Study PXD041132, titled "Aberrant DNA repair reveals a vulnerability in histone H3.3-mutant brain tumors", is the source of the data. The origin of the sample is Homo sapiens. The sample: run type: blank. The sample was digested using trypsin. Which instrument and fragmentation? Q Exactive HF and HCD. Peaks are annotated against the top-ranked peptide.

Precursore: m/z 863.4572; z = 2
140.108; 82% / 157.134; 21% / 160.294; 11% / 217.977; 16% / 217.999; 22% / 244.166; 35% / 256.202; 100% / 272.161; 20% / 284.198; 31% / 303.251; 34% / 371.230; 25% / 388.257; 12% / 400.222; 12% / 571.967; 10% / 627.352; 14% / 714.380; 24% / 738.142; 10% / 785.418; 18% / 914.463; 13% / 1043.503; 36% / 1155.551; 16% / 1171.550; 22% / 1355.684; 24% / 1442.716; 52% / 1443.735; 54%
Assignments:
m/z 244.166: y(2)
m/z 627.352: y(7)
m/z 714.380: y(8)
m/z 785.418: y(9)
m/z 914.463: y(10)
m/z 1043.503: y(11)
m/z 1355.684: y(13)
m/z 1442.716: y(14)
m/z 284.198: b(2)
m/z 371.230: b(3)
m/z 157.134: a(1)
m/z 256.202: a(2)
m/z 272.161: int. SK[Propionyl]
m/z 400.222: int. SK[Propionyl]Q
Possible peptides: {"K[Propionyl]VSK[Propionyl]QEEASGGPTAPK": "85%", "[Propionyl]-KVSK[Propionyl]QEEASGGPTAPK": "5%"}
The site of the modification is ambiguous.
Mods: propionylation on K1 and propionylation on K4
Monoisotopic mass: 1724.8945 Da
Error: +3.1 ppm
Bond coverage: 8 of 15
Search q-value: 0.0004
From protein: Vasodilator-stimulated phosphoprotein (VASP, P50552)
Residues: 237-252
Organism: Homo sapiens
Measured neutral mass: 1724.900 Da
Order taken from the database: K1-V2, K4-Q5, G10-A14, P15-K16